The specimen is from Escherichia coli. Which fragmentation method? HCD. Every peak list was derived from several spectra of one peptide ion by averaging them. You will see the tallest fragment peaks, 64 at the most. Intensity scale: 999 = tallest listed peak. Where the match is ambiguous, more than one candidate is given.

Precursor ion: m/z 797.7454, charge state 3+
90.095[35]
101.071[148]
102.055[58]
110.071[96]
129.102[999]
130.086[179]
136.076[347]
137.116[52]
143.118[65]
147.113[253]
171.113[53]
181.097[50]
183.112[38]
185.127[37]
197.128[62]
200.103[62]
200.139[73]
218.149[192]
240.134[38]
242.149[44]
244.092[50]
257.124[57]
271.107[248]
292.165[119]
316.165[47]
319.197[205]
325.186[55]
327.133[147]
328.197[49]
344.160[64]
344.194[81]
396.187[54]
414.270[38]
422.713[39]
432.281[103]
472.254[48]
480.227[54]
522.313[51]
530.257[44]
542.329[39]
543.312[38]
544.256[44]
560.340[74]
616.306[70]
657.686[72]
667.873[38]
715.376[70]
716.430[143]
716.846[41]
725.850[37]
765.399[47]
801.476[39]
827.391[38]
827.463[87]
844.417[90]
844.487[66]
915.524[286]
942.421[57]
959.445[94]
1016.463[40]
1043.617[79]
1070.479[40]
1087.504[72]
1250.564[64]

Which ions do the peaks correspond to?
147.113 (y1), 218.149 (y2), 319.197 (y3), 432.281 (y4), 560.340 (y5), 716.430 (y7), 844.487 (y8), 915.524 (y9), 1043.617 (y10), 522.313 (y10^2), 667.873 (y13^2), 129.102 (y1-H2O), 130.086 (y1-NH3), 200.139 (y2-H2O), 414.270 (y4-H2O), 542.329 (y5-H2O), 543.312 (y5-NH3), 827.463 (y8-NH3), 181.097 (b2-CH4SO), 344.160 (b3-CH4SO), 257.124 (internal-AQG), 328.197 (internal-KAQ), 101.071 (Q immonium), 136.076 (Y immonium)

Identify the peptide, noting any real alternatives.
{"M[+15.9949]PYK[+8.0142]GDNINGAYKAQGVQLTAK": "99%"}

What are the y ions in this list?
y1, y2, y3, y4, y5, y7, y8, y9, y10 and y13.

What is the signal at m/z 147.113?
The peak at m/z 147.113 is y1: the last residue (K), charge 1+.